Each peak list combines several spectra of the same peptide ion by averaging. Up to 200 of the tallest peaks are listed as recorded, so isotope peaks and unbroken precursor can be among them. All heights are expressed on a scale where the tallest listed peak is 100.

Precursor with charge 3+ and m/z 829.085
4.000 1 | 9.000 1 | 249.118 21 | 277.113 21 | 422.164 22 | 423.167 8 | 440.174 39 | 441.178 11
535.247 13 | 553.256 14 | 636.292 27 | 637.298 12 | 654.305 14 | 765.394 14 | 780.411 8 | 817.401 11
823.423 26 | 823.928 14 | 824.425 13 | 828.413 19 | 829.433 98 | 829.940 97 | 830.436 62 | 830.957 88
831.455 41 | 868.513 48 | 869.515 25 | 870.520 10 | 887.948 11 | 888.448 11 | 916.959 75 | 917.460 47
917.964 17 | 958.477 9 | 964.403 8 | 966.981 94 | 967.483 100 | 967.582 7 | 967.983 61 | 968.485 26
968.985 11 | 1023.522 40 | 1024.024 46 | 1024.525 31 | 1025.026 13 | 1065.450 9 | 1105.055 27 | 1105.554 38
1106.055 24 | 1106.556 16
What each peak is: 249.118 (a2); 277.113 (b2); 422.164 (b3-H2O); 423.167 (b3-H2O 13C); 440.174 (b3); 441.178 (b3 13C); 535.247 (b4-H2O); 553.256 (b4); 636.292 (b5-H2O); 637.298 (b5-H2O 13C); 654.305 (b5); 823.423 (y15++); 823.928 (y15++ 13C); 824.425 (y15++ 13C2); 868.513 (y8); 869.515 (y8 13C); 870.520 (y8 13C2); 887.948 (y16++); 888.448 (y16++ 13C); 958.477 (y18-NH3++); 966.981 (y18++); 967.483 (y18++ 13C); 967.582 (y9); 967.983 (y18++ 13C2); 968.485 (y18++ 13C3); 1023.522 (y19++); 1024.024 (y19++ 13C); 1024.525 (y19++ 13C2); 1025.026 (y19++ 13C3); 1105.055 (y20++); 1105.554 (y20++ 13C); 1106.055 (y20++ 13C2); 1106.556 (y20++ 13C3)
Best hit: EFYLTGESYAGHYVPQLAQAIK
How sure: probable, 90%
Other possibilities: n/a
Modified residues: none
Chemical formula: C116H169N27O34
Calculated monoisotopic mass: 2484.2325 Da
Explained intensity: 60%

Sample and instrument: In terms of species, the sample is from Zea mays. The data were collected using CID fragmentation.